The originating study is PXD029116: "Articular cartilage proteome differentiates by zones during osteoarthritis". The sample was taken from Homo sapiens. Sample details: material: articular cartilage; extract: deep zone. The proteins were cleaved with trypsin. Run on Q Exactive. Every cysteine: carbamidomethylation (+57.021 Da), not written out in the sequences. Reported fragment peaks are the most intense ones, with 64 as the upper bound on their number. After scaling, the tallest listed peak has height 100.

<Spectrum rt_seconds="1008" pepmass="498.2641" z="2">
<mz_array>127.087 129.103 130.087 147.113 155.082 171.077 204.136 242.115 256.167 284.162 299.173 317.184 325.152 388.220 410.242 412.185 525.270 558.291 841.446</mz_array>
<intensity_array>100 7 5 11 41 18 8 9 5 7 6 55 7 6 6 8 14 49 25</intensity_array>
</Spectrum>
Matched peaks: a2 (127.087); y1-H2O (129.103); y1-NH3 (130.087); y1 (147.113); b2 (155.082); int. P(ox)G (171.077); y2 (204.136); int. P(ox)GA (242.115); int. P(ox)GI (284.162); y3-H2O (299.173); y3 (317.184); b4 (325.152); y4 (388.220); int. P(ox)GAP(ox)G (412.185); int. P(ox)GIP(ox)GA (525.270); y6 (558.291); y9 (841.446)
Rank 1: GPP(ox)GIP(ox)GAP(ox)GK
Posterior probability: 0.75